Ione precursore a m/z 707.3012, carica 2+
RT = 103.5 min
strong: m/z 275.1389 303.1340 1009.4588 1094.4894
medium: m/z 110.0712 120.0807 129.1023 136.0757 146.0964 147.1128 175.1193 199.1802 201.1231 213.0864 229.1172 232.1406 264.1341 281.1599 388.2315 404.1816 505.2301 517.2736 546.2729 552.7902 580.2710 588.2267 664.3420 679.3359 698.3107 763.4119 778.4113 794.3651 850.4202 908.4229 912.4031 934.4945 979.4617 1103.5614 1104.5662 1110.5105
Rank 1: GC(mmts)IDEWFEVNR [99%]
Modifications: methylthio (MMTS) blocking on C2
Calculated mass: 1412.5853 Da
Precursor error: +1.8 ppm
From protein: RING-type E3 ubiquitin transferase (Znrf2, A0ABK0LSC4)
Protein positions: 283-293
Taxon: Rattus norvegicus
Precursor neutral mass: 1412.588 Da
Order taken from the database: G1-I3, V9-N10
Ion assignments:
y_1 +R 175.1193
y_3 +VN 388.2315
y_4 +E 517.2736
y_5 +F 664.3420
y_6 +W 850.4202
y_7 +E 979.4617
y_8 +D 1094.4894
immonium F 120.0807

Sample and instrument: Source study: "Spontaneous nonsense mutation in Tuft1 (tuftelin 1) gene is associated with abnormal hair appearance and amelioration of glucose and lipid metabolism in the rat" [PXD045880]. The sample was taken from Rattus norvegicus. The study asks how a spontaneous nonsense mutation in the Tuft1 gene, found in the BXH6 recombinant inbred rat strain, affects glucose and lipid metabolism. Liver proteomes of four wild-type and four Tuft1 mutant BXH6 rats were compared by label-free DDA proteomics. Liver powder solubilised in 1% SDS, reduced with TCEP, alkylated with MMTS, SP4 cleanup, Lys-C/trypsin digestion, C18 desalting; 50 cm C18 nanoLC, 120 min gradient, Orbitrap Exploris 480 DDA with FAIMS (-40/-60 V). Sample conditions: strain: BXH6 recombinant inbred; material: liver; genotype: Tuft1 nonsense mutant. Proteins were cut into peptides with trypsin. The instrument in this experiment was Orbitrap Exploris 480; ions were fragmented by HCD.